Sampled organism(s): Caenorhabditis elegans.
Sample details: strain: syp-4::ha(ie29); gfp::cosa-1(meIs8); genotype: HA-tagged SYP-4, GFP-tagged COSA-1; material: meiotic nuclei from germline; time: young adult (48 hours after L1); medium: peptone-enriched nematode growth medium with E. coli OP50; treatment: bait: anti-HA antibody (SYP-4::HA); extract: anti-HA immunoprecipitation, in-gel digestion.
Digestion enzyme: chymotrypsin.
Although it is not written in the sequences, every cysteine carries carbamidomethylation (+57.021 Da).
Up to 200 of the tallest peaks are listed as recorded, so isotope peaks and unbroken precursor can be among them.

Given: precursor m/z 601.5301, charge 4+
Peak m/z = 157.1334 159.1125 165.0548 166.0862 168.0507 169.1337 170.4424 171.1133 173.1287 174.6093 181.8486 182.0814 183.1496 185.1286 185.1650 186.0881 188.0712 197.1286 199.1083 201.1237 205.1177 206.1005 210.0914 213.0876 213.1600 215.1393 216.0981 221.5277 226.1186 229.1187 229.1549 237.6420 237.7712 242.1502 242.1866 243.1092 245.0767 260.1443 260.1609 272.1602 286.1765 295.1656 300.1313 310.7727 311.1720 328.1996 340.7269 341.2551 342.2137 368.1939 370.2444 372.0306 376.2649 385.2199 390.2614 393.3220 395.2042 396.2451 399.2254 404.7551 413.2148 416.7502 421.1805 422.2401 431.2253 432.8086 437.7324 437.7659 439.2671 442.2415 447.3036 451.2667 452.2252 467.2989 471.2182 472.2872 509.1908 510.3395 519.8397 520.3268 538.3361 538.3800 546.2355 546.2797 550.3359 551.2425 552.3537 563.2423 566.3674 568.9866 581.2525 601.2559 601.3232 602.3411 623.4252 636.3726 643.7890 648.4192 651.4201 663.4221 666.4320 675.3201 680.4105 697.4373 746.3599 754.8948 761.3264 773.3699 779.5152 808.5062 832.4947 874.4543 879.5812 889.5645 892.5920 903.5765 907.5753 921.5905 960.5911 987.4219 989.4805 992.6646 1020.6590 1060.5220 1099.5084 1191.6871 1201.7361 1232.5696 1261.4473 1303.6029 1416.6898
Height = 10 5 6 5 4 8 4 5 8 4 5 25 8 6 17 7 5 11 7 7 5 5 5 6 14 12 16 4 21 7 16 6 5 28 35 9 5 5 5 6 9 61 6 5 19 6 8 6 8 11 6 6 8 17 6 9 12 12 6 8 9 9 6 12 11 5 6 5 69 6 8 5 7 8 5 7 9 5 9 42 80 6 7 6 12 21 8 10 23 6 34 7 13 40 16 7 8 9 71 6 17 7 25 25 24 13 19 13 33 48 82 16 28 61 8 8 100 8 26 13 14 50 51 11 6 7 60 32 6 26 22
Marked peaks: 546.2797 (y4); 675.3201 (y5); 746.3599 (y6); 874.4543 (y7); 437.7324 (y7^2+); 989.4805 (y8); 1060.5220 (y9); 1232.5696 (y11); 1303.6029 (y12); 1416.6898 (y13); 773.3699 (y14^2+); 216.0981 (b2); 761.3264 (b7); 987.4219 (b9); 643.7890 (y12-17^2+); 229.1187 (b4-18^2+); 421.1805 (b8-17^2+)
Peptide call: TNMKGNDPELAGDADKAERANW - 0.90
Modifications: none
Calculated monoisotopic mass: 2402.0921 Da
Intensity explained: 12%
Backbone bonds with an ion: 12 of 21
From protein: Eukaryotic translation initiation factor 3 subunit B (eif-3.B, Q9XWI6)
Neutral mass: 2402.091 Da